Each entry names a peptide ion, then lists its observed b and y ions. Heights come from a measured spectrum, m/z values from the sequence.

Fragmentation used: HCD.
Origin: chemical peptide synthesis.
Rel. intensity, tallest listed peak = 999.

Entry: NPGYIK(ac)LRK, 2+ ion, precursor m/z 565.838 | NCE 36
(508.816, 999) = y8++; (919.572, 629) = y7; (699.488, 490) = y5; (586.404, 460) = y4
(862.551, 410) = y6; (212.103, 280) = b2; (460.290, 160) = y7++; (416.298, 130) = y3
(1016.625, 100) = y8; (269.124, 80) = b3; (303.214, 70) = y2; (431.779, 70) = y6++
(147.113, 40) = y1; (432.188, 30) = b4; (350.247, 20) = y5++

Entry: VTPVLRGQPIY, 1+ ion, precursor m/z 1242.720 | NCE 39
(298.176, 999) = b3; (392.218, 679) = y3; (666.430, 679) = b6; (397.245, 666) = b4
(723.451, 400) = b7; (295.165, 333) = y2; (201.123, 306) = b2; (733.399, 293) = y6
(1042.604, 280) = y9; (851.510, 266) = b8; (510.329, 253) = b5; (846.483, 160) = y7
(1061.647, 120) = b10; (948.562, 93) = b9; (182.081, 67) = y1; (520.277, 53) = y4
(1143.652, 27) = y10

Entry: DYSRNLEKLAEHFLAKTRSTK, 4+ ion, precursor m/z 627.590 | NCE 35
(147.113, 999) = y1; (728.863, 687) = b12++; (694.886, 624) = y12++; (751.428, 583) = y13++
(791.473, 541) = y7; (878.400, 416) = b7; (592.341, 395) = y5; (486.244, 375) = b12+++
(594.846, 312) = y10++; (595.812, 312) = b10++; (815.475, 291) = y14++; (560.293, 270) = b9++
(904.557, 250) = y8; (535.267, 208) = b13+++; (636.274, 208) = b5; (743.754, 208) = y19+++
(749.358, 208) = b6; (279.098, 187) = b2; (659.367, 187) = y11++; (660.333, 166) = b11++
(802.397, 166) = b13++; (452.782, 146) = y8++; (396.240, 125) = y7++; (543.986, 125) = y14+++
(1006.495, 125) = b8; (360.722, 83) = y6++; (639.339, 83) = b16+++; (1051.626, 83) = y9
(248.160, 62) = y2; (501.288, 62) = y13+++; (335.193, 42) = y3; (439.704, 42) = b7++
(491.294, 42) = y4; (572.962, 42) = b14+++; (503.751, 21) = b8++

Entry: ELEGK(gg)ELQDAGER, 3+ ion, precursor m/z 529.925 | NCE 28
(547.247, 999) = y5; (675.306, 500) = y6; (432.220, 420) = y4; (361.183, 350) = y3
(608.799, 260) = y10++; (673.321, 180) = y11++; (788.390, 160) = y7; (243.134, 150) = b2
(917.432, 140) = y8; (671.336, 120) = b5; (175.119, 100) = y1; (580.289, 90) = y9++
(304.162, 50) = y2; (338.156, 50) = y6++; (394.698, 50) = y7++; (913.463, 40) = b7
(729.863, 30) = y12++; (800.378, 30) = b6; (459.220, 20) = y8++; (274.127, 10) = y5++
(457.235, 10) = b7++

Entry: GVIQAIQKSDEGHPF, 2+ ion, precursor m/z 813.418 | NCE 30
(263.139, 999) = y2; (682.352, 300) = b13++; (1363.696, 280) = b13; (469.277, 220) = b5
(1157.559, 190) = y10; (1228.596, 170) = y11; (270.181, 160) = b3; (735.373, 150) = y13++
(788.321, 150) = y7; (1044.474, 150) = y9; (916.416, 140) = y8; (678.831, 110) = y12++
(1226.638, 100) = b12; (582.361, 90) = b6; (166.086, 80) = y1; (398.240, 80) = b4
(586.262, 80) = y5; (1040.573, 70) = b10; (457.219, 60) = y4; (1356.654, 60) = y12
(400.198, 50) = y3; (614.801, 50) = y11++; (157.097, 40) = b2; (710.420, 40) = b7
(1169.616, 40) = b11; (579.283, 30) = y10++; (701.289, 30) = y6; (730.878, 30) = b14++
(925.547, 30) = b9

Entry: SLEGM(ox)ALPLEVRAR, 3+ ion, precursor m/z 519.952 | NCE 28
(679.366, 999) = y12++; (614.845, 719) = y11++; (420.756, 380) = y7++; (512.817, 260) = y9++
(201.123, 240) = b2; (477.298, 130) = y8++; (586.334, 100) = y10++; (840.505, 50) = y7
(330.166, 40) = b3; (251.166, 20) = y4++; (387.187, 10) = b4; (501.326, 10) = y4